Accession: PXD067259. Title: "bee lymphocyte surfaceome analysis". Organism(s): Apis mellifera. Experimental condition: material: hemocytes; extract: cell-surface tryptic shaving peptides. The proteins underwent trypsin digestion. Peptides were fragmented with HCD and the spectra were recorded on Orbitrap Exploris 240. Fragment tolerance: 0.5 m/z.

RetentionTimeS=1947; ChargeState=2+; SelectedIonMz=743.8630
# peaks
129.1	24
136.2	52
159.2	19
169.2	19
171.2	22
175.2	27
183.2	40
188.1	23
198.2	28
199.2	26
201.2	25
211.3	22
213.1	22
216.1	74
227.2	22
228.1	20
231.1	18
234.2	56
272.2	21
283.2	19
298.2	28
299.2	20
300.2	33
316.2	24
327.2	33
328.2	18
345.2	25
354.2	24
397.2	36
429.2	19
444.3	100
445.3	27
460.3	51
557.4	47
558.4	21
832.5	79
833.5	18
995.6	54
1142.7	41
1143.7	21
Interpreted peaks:
* 175.2 = y1
* 460.3 = y4
* 832.5 = y8
* 995.6 = y9
* 1142.7 = y10
* 216.1 = b2
* 345.2 = b3
* 198.2 = b2-H2O
* 327.2 = b3-H2O
* 188.1 = a2
* 136.2 = imm. Y
* 833.5 = y8 13C
* 1143.7 = y10 13C
Best hit: NTEFYGSIDTLAR
Reliability: 99%
Alternatives: nothing close
Formula: C65H99N17O23; Residues the ladder does not order: N1-T2, G6-D9, T10-A12